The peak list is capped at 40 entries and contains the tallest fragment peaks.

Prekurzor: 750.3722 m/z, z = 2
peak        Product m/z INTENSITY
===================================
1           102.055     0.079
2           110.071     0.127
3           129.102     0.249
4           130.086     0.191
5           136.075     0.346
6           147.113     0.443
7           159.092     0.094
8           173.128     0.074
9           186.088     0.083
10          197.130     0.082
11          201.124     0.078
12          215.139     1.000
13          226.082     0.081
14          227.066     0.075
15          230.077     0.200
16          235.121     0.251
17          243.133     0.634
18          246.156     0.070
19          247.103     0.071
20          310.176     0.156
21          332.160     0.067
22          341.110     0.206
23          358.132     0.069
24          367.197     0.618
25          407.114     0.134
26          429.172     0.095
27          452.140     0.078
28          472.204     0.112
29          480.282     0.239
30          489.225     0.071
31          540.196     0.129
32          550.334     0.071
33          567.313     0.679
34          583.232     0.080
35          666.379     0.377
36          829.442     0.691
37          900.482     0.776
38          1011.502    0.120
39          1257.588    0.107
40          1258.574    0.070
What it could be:
1. IEDNQAYVSIGYK: 99%
Molecular formula: C67H102N16O23
Matched intensity: 78%
Order not shown by the fragments: I1-E2, D3-N4
Ions assigned: 102.055 -> immonium E, 129.102 -> y1-18, 130.086 -> y1-17, 136.075 -> immonium Y, 147.113 -> y1, 173.128 -> internal SI-28, 201.124 -> internal SI, 215.139 -> a2, 230.077 -> internal DN, 243.133 -> b2, 310.176 -> y2, 367.197 -> y3, 429.172 -> internal DNQA, 472.204 -> b4, 480.282 -> y4, 567.313 -> y5, 583.232 -> b5-17, 666.379 -> y6, 829.442 -> y7, 900.482 -> y8

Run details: Digestion enzyme: trypsin. Source instrument: Q Exactive. Multiply charged fragments may be listed at their singly charged m/z, since the data were charge-deconvoluted.